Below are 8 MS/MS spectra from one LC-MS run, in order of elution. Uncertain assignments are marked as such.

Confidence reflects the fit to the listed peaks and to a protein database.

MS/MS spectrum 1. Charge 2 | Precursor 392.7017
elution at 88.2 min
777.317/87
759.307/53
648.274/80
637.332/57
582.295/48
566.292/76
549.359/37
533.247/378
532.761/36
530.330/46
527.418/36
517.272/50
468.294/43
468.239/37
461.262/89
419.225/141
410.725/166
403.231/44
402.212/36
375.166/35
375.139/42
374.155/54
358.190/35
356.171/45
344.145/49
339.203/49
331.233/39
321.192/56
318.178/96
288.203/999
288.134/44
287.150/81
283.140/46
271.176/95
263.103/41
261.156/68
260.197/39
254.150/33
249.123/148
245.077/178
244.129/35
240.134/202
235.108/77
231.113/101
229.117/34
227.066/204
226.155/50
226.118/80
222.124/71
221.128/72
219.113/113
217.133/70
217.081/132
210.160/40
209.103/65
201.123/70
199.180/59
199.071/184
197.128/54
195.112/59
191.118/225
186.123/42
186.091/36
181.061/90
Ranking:
1. FAFTGNK, 90%
Chemical formula: C37H53N9O10 | Backbone bonds with an ion: 5 of 6 | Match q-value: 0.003 | Species: Chlorobaculum tepidum | Cleavage: one end was not made by the enzyme | Order not shown by the fragments: N6-K7
Peak annotations: a2 (191.118), y4 (419.225), b2 (219.113), y3 (318.178), y5 (566.292), y2 (261.156), y6 (637.332), y2-NH3 (244.129)

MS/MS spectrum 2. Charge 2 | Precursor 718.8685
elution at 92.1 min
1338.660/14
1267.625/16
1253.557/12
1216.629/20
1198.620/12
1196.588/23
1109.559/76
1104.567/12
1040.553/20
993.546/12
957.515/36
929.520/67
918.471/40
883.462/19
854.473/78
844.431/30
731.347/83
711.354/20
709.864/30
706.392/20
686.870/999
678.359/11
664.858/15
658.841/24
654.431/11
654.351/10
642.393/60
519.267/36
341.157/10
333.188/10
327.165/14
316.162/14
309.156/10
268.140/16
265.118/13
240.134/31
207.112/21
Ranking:
1. YAQRPDLIM(+15.99)TGR, 90%
Chemical formula: C61H101N19O19S | Backbone bonds with an ion: 5 of 11 | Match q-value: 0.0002 | Species: Chlorobaculum tepidum | Cleavage: one end was not made by the enzyme | Order not shown by the fragments: Y1-R4, P5-D6, T10-R12
Peak annotations: p-CH4SO++ (686.870), b6 (731.347), y8-CH4SO (854.473), a8 (929.520), y6-CH4SO (642.393), y8 (918.471), b8 (957.515), b4 (519.267), b7 (844.431), p-H2O++ (709.864), a2 (207.112), y6 (706.392), b9-CH4SO (1040.553), y3-NH3 (316.162), b11-CH4SO (1198.620), y3 (333.188)

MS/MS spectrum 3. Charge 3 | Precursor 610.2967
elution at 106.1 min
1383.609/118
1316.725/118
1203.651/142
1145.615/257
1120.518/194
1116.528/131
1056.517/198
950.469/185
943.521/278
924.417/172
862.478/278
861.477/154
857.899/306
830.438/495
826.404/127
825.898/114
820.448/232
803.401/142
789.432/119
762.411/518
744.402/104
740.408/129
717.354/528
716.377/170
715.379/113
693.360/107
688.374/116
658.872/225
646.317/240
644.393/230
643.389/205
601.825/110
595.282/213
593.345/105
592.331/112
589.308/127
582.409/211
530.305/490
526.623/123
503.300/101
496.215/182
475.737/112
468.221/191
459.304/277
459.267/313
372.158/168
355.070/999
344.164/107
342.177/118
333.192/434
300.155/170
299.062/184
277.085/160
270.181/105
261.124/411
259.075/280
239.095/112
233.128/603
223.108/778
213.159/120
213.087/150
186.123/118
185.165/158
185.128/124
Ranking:
1. IGETAHVGYM(+15.99)SYAVWK as its M+1 isotope, 50%
Peak annotations: y2 (333.192), y15++ (857.899), y9-CH4SO (1056.517), y9 (1120.518), b3 (300.155), y15-CH4SO++ 13C (826.404), y15-CH4SO++ (825.898), y4 (503.300)

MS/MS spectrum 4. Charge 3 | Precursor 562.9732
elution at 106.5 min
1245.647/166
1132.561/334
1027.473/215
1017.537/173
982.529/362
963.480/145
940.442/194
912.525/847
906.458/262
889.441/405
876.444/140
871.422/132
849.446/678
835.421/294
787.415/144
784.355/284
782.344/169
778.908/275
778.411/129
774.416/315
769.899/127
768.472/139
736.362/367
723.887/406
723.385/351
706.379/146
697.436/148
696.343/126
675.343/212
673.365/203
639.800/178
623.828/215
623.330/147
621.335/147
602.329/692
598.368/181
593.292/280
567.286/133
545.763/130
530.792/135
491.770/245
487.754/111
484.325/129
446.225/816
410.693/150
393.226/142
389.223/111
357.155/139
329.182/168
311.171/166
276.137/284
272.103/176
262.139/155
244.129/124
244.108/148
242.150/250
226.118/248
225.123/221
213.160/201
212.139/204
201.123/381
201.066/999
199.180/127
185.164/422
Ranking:
1. IQSILDKDTAPW(+15.99)GVK, 70%
Peak annotations: y5 (602.329), y13++ 13C (723.887), y8 (889.441), y13++ (723.385), y10 (1132.561), y7 (774.416), y14-NH3++ (778.908), b2 (242.150), b2-NH3 (225.123), y11++ 13C (623.828), y6 (673.365), y9 (1017.537), b3 (329.182), y11 (1245.647), b3-H2O (311.171), y11++ (623.330), y14++ (787.415), PW(+15.99)G internal (357.155), y14-H2O++ (778.411)

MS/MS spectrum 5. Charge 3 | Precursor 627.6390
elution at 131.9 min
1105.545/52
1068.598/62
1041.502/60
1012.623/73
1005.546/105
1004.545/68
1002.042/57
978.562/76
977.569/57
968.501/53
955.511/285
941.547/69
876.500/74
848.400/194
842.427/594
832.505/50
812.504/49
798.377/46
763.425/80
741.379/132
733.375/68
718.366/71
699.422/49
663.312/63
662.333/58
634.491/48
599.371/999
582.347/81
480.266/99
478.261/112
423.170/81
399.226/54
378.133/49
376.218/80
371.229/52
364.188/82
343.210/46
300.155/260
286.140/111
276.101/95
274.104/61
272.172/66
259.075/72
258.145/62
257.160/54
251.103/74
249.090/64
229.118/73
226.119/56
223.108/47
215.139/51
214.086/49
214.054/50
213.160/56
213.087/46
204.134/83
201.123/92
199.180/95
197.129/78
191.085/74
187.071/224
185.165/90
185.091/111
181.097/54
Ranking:
1. SADAVSLMSGIDASEIEGK as its M+1 isotope, 85%
Chemical formula: C77H130N20O32S | Backbone bonds with an ion: 6 of 18 | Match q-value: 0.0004 | Species: Chlorobaculum tepidum | Order not shown by the fragments: S1-D3, A4-M8, S9-I11, S14-E17, G18-K19
Peak annotations: y8 (848.400), y2 (204.134), y7 (733.375), b3 (274.104), y6 (662.333), y11 (1105.545)

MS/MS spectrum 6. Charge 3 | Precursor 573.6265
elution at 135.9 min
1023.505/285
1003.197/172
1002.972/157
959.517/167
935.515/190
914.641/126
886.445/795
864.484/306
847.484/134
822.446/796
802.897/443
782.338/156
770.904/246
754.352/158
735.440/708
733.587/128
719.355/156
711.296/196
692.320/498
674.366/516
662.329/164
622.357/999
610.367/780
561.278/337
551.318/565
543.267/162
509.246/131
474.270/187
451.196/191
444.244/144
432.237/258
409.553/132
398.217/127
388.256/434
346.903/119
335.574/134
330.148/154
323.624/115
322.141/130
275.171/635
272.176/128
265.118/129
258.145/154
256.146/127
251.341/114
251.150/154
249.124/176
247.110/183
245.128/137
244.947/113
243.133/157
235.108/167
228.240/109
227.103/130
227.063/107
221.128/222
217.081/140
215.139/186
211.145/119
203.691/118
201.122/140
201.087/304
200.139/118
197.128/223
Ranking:
1. VM(+15.99)TFSEAAELAYLGAK as its M+2 isotope, 99%
Chemical formula: C77H121N17O25S | Backbone bonds with an ion: 9 of 15 | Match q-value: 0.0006 | Species: Chlorobaculum tepidum | Order not shown by the fragments: V1-M2, T3-E6, G14-K16
Peak annotations: y6 (622.357), y7 (735.440), y3 (275.171), y5 (551.318), y4 (388.256), y8 (864.484), b6 (711.296), y9 (935.515), b2 (247.110), b7 (782.338), y3-NH3 (258.145), b3-H2O (330.148), y2-NH3 (201.122), y2-H2O (200.139)

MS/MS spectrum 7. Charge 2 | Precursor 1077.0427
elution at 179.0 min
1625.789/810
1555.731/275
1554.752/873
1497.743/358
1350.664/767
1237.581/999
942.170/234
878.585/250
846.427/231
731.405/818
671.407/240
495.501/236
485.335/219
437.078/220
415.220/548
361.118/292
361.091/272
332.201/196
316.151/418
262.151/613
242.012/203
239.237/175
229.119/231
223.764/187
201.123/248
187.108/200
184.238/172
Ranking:
1. VSLDIAGFINNYDNLIESR, 99%
Chemical formula: C95H149N25O32 | Backbone bonds with an ion: 10 of 18 | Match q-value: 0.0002 | Species: Chlorobaculum tepidum | Order not shown by the fragments: V1-S2, L3-D4, N10-Y12, N14-E17, S18-R19
Peak annotations: y10 (1237.581), y13 (1554.752), y6 (731.405), y14 (1625.789), y11 (1350.664), y2 (262.151), b4 (415.220), SLD internal (316.151), y12 (1497.743), SL internal (201.123), y7 (846.427), LD internal (229.119), b2 (187.108)

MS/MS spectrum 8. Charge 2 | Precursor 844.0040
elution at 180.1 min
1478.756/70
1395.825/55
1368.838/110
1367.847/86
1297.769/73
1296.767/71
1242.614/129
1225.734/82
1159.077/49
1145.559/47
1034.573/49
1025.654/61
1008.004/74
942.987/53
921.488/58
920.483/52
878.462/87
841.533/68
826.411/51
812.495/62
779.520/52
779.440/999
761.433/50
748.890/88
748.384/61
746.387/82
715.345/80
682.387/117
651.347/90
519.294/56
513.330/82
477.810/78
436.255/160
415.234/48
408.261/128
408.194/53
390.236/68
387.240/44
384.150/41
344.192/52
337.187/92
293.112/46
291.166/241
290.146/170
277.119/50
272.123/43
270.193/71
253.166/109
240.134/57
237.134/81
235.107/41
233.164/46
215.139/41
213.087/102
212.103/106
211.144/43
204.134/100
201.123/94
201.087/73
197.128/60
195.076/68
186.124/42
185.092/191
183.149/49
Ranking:
1. IRPFLTLLAAEAVSGK as its M+1 isotope, 99%
Chemical formula: C78H132N20O21 | Backbone bonds with an ion: 8 of 15 | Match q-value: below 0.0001 | Species: Chlorobaculum tepidum | Order not shown by the fragments: I1-R2, P3-L7, A10-E11, G15-K16
Peak annotations: y3 (291.166), b2-NH3 (253.166), y2 (204.134), a13 (1367.847), b11 (1225.734), b9++ (513.330), b8++ (477.810), b12 13C (1297.769), b2 (270.193), b12 (1296.767), y4 (390.236), b7 (841.533), b9 (1025.654), b13 (1395.825), y2-H2O (186.124)

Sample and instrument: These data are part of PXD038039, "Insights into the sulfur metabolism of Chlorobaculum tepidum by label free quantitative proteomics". The sample was sourced from Chlorobaculum tepidum TLS. Experimental condition: material: whole cell lysate; time: 40 hours post incubation. Cleaved with trypsin. Fragmentation method: HCD.